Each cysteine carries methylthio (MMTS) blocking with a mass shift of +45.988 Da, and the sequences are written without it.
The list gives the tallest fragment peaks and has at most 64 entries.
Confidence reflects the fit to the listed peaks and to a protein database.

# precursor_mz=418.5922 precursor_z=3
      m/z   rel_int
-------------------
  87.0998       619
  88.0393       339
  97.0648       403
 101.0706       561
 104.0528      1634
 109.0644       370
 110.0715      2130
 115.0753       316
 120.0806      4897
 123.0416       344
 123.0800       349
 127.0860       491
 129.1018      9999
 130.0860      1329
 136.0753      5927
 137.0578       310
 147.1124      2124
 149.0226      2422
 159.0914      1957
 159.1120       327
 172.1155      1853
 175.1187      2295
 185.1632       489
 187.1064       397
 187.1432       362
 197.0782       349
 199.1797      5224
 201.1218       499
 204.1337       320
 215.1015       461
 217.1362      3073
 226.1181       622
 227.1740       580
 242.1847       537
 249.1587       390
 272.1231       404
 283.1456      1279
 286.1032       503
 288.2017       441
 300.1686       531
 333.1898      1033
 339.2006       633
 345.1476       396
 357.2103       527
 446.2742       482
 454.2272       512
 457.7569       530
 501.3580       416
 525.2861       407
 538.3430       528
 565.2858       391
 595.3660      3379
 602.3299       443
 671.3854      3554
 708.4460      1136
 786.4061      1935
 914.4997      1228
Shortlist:
1) IILKDPQLWK | very strong
Chemical formula: C61H100N14O14 | Calculated monoisotopic mass: 1252.7543 Da | Error: +0.3 ppm | Explained intensity: 43% | Order taken from the database: P6-Q7
Interpreted peaks: Imm-D at 88.0393; Imm-Q at 101.0706; y1-H2O at 129.1018; y1-NH3 at 130.0860; y1 at 147.1124; Imm-W at 159.0914; a2 at 199.1797; b2 at 227.1740; y2 at 333.1898; int. PQL at 339.2006; int. LKD at 357.2103; y3 at 446.2742; int. DPQL at 454.2272; y7^2 at 457.7569; y5 at 671.3854; y6 at 786.4061; y7 at 914.4997

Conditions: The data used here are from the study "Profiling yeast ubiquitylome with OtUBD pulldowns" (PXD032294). Source species: Saccharomyces cerevisiae. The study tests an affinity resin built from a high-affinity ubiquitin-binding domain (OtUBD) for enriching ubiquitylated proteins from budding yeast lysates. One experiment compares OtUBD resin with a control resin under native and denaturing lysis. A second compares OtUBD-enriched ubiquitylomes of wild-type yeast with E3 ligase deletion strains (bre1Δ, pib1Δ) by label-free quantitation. The sample: material: whole cell lysate, affinity pulldown eluate; medium: YPD; time: mid-exponential phase. Enzyme: trypsin. The data come from Q Exactive.